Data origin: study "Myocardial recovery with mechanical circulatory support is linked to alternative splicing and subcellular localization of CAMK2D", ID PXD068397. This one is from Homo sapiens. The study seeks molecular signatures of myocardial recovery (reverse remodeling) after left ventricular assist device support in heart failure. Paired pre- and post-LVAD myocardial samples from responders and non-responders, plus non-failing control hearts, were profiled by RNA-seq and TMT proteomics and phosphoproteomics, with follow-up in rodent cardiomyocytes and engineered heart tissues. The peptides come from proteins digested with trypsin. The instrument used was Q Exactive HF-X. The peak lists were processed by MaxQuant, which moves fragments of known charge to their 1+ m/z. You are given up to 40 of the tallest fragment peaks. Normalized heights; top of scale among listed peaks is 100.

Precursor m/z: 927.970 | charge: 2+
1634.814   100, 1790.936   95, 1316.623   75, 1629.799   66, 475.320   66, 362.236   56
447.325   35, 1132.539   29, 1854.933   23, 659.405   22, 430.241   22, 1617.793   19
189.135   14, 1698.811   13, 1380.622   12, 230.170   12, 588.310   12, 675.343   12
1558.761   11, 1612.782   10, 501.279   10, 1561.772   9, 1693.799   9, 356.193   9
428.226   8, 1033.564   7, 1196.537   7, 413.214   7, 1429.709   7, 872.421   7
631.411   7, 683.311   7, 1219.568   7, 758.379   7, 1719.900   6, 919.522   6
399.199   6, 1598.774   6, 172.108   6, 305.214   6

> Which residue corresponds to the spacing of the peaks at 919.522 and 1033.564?
It works out to 114.042, which fits asparagine (N) (residue mass 114.043).

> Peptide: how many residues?
It has 15 residues.

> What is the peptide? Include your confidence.
1. (tmtpro)-GLPSPYNM(ox)SSAPGSR(me) (highly likely, 90%)

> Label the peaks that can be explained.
{"172.11": "y(1)-NH3+", "189.14": "y(1)+", "305.21": "cleaved tag", "362.24": "b(1)+", "413.21": "y(4)-NH3+", "430.24": "y(4)+", "447.33": "a(2)+", "475.32": "b(2)+", "501.28": "y(5)+", "588.31": "y(6)+", "631.41": "a(4)+", "659.41": "b(4)+", "675.34": "y(7)+", "758.38": "y(8)-CH4SO+", "872.42": "y(9)-CH4SO+", "919.52": "b(6)+", "1033.56": "b(7)+", "1132.54": "y(11)-CH4SO+", "1196.54": "y(11)+", "1219.57": "y(12)-CH4SO+", "1316.62": "y(13)-CH4SO+", "1380.62": "y(13)+", "1429.71": "y(14)-CH4SO+", "1561.77": "b(13)-H2O+", "1854.93": "precursor+"}

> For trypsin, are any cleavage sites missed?
No.

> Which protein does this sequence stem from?
Desmoplakin (DSP, P15924), residues 2812 to 2826.

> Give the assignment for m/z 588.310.
Identity of m/z 588.310: y(6)+ - the last 6 residues (SAPGSR), charge 1+.